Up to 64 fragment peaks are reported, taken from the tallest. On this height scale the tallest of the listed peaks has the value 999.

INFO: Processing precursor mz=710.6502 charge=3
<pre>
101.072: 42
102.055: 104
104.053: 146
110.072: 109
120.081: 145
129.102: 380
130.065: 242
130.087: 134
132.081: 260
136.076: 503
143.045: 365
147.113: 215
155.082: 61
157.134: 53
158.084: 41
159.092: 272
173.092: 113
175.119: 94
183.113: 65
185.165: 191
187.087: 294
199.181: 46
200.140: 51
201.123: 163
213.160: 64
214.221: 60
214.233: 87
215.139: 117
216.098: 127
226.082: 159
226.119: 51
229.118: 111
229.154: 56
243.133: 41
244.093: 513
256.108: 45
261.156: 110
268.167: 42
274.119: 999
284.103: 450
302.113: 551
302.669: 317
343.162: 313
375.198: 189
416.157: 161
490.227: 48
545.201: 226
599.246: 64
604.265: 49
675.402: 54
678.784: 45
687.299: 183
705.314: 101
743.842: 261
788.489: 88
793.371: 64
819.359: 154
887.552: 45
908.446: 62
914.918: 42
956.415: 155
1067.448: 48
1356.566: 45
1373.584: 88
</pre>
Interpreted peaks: y1 at 147.113 | y2 at 261.156 | y3 at 375.198 | y4 at 490.227 | y5 at 604.265 | y6 at 705.314 | y7 at 819.359 | y8 at 956.415 | y12 at 1373.584 | y12(2+) at 687.299 | y13(2+) at 743.842 | y14(2+) at 793.371 | y16(2+) at 914.918 | b2 at 302.113 | b3 at 416.157 | b4 at 545.201 | y1-H2O at 129.102 | y1-NH3 at 130.087 | y9-NH3 at 1067.448 | y12-NH3 at 1356.566 | y12-NH3(2+) at 678.784 | b2-H2O at 284.103 | a2 at 274.119 | internal VI-CO at 185.165 | internal EV-CO at 201.123 | internal VI at 213.160 | internal NT at 216.098 | internal NE-H2O at 226.082 | internal EV at 229.118 | internal NE at 244.093 | internal NEV at 343.162 | Q immonium at 101.072 | E immonium at 102.055 | M immonium at 104.053 | H immonium at 110.072 | W immonium at 159.092
Interpretation: DWNEVIGMTQHNTNDNNK [high]
Modifications: none
Molecular formula: C87H132N28O33S
Intensity explained: 67%
Cleavages seen: 13 of 17
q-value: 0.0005
Neutral mass: 2128.929 Da

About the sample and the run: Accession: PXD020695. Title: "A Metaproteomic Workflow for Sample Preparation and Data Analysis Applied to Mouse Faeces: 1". Recorded for this sample: organism: mouse gut metagenome; material: faeces. Digested with trypsin. Which instrument and fragmentation? Q Exactive HF and HCD.